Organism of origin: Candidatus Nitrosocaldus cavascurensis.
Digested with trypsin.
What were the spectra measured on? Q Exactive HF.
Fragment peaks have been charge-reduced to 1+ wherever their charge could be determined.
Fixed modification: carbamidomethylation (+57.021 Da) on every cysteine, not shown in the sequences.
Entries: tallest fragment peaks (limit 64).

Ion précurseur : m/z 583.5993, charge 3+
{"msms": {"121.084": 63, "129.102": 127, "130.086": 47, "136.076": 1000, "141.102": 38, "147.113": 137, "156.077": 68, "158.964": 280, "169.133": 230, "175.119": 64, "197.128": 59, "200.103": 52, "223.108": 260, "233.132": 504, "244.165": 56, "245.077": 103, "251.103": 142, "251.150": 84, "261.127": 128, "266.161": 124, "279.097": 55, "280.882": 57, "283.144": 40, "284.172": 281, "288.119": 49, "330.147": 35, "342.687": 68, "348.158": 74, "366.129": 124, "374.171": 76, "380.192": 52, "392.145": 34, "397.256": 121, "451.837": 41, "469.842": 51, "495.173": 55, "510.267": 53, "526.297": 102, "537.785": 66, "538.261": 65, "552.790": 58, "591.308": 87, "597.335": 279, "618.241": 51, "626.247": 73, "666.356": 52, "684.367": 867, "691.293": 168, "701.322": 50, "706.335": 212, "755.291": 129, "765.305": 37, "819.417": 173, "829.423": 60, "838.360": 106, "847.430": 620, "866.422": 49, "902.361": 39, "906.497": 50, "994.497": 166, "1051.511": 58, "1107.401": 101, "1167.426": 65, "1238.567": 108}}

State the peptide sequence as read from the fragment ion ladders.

Precursor m/z 583.5993, charge 3+, neutral mass 1747.776 Da.

The y series goes from the C-terminus, and its starting value is water plus a proton (19.018):
y1 147.113: +128.095 = K
y2 284.172: +137.059 = H
y3 397.256: +113.084 = L/I
y4 526.297: +129.041 = E
y5 597.335: +71.038 = A
y6 684.367: +87.032 = S
y7 847.430: +163.063 = Y
y8 994.497: +147.067 = F
y10 1238.567: +244.070 = a gap, perhaps D + E, or M(+15.99) + P
Going from the last y ion to the whole peptide (MH+): 510.22 = an unresolved gap

In the b series, reading runs from the N-terminus and begins at a proton (1.007):
b2 261.127: +260.120 = a gap, perhaps L/I + M(+15.99), or P + Y
b3 348.158: +87.031 = S
b5 626.247: +278.089 = a gap, perhaps D + Y, or F + M, or M + M(+15.99)
b6 755.291: +129.044 = E
b7 902.361: +147.070 = F

Given the precursor mass, the b ion at 348.158 and the y ion at 1238.567 break bonds that are 163.07 apart: Y
Given the precursor mass, the b ion at 626.247 and the y ion at 1238.567 break bonds that are 115.02 apart: D

That gives {260.120}SYDEFYSAELHK; these steps do not settle the rest. Any L could be I.

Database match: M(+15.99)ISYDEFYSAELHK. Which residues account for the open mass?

Gap 260.120 -> M(+15.99)I (260.119)
Calculated mass 1747.776 Da; observed 1747.776 Da.

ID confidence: 99%
Fragment ions: y1 (147.113) | y2 (284.172) | y3 (397.256) | y4 (526.297) | y5 (597.335) | y6 (684.367) | y6(2+) (342.687) | y7 (847.430) | y8 (994.497) | y10 (1238.567) | y11(2+) (701.322) | b2 (261.127) | b3 (348.158) | b5 (626.247) | b6 (755.291) | b7 (902.361) | y1-H2O (129.102) | y1-NH3 (130.086) | y2-H2O (266.161) | y6-H2O (666.356) | y7-H2O (829.423) | b2-CH4SO (197.128) | b3-H2O (330.147) | b6-CH4SO (691.293) | b7-CH4SO (838.360) | a2 (233.132) | internal SY-CO (223.108) | internal DE (245.077) | internal SY (251.103) | internal LH (251.150) | internal YD (279.097) | internal SAE (288.119) | internal SYD (366.129) | internal ELH (380.192) | internal DEF (392.145) | internal SYDE (495.173) | immonium Y (136.076)